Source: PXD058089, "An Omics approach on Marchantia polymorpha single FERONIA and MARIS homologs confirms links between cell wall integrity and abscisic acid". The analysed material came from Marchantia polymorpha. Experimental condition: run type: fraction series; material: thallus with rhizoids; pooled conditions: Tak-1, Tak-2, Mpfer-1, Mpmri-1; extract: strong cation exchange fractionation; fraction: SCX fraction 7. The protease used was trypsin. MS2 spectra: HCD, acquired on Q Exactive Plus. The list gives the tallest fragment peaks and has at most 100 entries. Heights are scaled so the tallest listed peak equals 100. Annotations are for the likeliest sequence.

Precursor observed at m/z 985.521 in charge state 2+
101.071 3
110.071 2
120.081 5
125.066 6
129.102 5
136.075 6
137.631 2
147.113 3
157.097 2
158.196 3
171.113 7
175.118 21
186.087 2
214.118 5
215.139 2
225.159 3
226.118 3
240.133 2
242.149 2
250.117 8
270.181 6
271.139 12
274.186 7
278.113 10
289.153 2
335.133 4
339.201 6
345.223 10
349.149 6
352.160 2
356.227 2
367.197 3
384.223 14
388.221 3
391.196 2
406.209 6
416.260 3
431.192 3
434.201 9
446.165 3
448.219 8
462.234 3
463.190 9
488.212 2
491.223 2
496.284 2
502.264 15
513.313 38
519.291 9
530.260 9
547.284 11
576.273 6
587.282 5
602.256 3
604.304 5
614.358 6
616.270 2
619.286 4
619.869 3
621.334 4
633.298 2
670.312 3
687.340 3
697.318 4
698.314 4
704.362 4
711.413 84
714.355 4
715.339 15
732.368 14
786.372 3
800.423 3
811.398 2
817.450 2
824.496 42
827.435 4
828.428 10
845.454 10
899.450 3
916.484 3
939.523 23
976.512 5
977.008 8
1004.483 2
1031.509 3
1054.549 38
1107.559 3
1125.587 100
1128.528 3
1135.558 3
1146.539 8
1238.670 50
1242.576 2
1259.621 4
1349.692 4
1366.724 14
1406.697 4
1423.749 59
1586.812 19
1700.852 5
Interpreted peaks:
- 175.118: y1 +R
- 274.186: y2 +V
- 345.223: y3 +A
- 416.260: y4 +A
- 513.313: y5 +P
- 614.358: y6 +T
- 711.413: y7 +P
- 824.496: y8 +L
- 939.523: y9 +D
- 1054.549: y10 +D
- 1125.587: y11 +A
- 1238.670: y12 +I
- 1366.724: y13 +Q
- 1423.749: y14 +G
- 1586.812: y15 +Y
- 1700.852: y16 +N
- 171.113: b2 +IG
- 270.181: b3 +V
- 384.223: b4 +N
- 547.284: b5 +Y
- 604.304: b6 +G
- 732.368: b7 +Q
- 845.454: b8 +I
- 916.484: b9 +A
- 1031.509: b10 +D
- 1146.539: b11 +D
- 1259.621: b12 +L
- 496.284: y5-17
- 1349.692: y13-17
- 367.197: b4-17
- 530.260: b5-17
- 587.282: b6-17
- 714.355: b7-18
- 715.339: b7-17
- 827.435: b8-18
- 828.428: b8-17
- 1128.528: b11-18
- 356.227: a4
- 519.291: a5
- 817.450: a8
- 976.512: precursor-18^2
- 977.008: precursor-17^2
- 129.102: internal-GV-28
- 157.097: internal-GV
- 186.087: internal-GQ
- 214.118: internal-VN
- 240.133: internal-PAA
- 242.149: internal-QI
- 250.117: internal-NY-28
- 271.139: internal-GVN
- 278.113: internal-NY
- 335.133: internal-NYG
- 339.201: internal-PAAV
- 349.149: internal-YGQ
- 434.201: internal-GVNY
- 462.234: internal-YGQI
- 463.190: internal-NYGQ
- 101.071: immonium Q
- 136.075: immonium Y
Possible peptides:
  IGVNYGQIADDLPTPAAVR (almost certain, 99%)
Monoisotopic mass: 1969.0269 Da; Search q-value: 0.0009; Source protein: glucan endo-1,3-beta-D-glucosidase (AXG93_1112s1360, A0A176WAE4); Organism: Marchantia polymorpha; Peptide ends: one end was not made by the enzyme; Residues whose order the peaks leave open: I1-G2